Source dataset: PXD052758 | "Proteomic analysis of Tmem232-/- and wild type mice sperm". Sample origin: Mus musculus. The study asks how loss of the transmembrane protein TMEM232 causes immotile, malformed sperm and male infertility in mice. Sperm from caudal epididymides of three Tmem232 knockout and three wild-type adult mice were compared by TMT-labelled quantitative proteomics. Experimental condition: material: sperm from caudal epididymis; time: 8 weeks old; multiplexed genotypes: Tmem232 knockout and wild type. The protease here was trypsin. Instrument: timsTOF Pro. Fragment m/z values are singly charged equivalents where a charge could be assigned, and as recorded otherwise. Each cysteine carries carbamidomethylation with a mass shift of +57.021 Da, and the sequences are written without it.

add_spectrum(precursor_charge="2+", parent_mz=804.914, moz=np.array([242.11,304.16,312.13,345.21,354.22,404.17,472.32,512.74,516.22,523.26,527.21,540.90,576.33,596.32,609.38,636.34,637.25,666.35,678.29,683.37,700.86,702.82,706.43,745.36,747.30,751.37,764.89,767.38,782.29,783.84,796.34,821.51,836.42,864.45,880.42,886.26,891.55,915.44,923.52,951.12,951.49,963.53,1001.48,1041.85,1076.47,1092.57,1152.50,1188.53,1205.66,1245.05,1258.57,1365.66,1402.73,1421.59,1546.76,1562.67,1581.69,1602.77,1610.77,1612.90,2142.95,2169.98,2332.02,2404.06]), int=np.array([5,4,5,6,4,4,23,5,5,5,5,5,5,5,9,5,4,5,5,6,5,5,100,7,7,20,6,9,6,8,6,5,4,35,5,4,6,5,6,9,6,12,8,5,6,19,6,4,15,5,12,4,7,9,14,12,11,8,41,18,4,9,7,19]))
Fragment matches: 404.17 [b4] | 523.26 [y4] | 636.34 [y5] | 745.36 [b7] | 751.37 [y6] | 864.45 [y7] | 963.53 [y8] | 1092.57 [y9] | 1205.66 [y10]
Proposed peptides:
1. SNTTLEVLDLSFNR | firm
Modified residues: none
Formula: C69H113N19O25
Calculated monoisotopic mass: 1607.8155 Da
Bond coverage: 7 of 13
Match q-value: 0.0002
Protein's organism: Mus musculus
Residues the ladder does not order: S1-T4, S11-R14